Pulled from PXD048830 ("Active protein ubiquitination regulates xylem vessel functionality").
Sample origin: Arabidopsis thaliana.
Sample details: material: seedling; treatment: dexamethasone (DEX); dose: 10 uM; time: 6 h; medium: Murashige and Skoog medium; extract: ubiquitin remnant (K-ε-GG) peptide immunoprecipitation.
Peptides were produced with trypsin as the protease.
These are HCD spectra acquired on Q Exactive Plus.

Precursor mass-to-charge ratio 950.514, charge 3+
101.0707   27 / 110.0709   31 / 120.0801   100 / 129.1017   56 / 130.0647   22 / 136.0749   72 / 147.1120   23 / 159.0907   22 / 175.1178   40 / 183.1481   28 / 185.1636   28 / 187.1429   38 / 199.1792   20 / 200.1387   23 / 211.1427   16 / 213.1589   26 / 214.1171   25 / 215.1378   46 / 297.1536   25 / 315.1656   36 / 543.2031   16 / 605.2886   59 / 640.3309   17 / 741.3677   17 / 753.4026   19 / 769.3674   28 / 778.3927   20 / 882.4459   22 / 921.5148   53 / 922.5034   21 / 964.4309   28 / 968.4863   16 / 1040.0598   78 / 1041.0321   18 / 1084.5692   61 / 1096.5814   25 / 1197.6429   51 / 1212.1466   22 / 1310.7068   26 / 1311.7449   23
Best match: VNTLTELPSNEDLLILYGLYK[GG]QAK
Probability correct: 0.75
Also possible: VNTLTELPSNEDLLILYGLYKQAK[GG] 0.15
The peaks do not settle the modification site.
Source protein: Acyl-CoA-binding domain-containing protein 6 (ACBP6, P57752); Protein positions: 14-37; Observed mass: 2848.520 Da
Explained peaks for the first candidate: immonium Q = 101.0707, y1-H2O = 129.1017, immonium Y = 136.0749, y1 = 147.1120, y2-H2O = 200.1387, b2 = 214.1171, b3-H2O = 297.1536, b3 = 315.1656, internal PSNED = 543.2031, b6-H2O = 640.3309, b7-H2O = 753.4026, y7 = 921.5148, y17^2 = 1040.0598, y8 = 1084.5692, y18^2 = 1096.5814, y9 = 1197.6429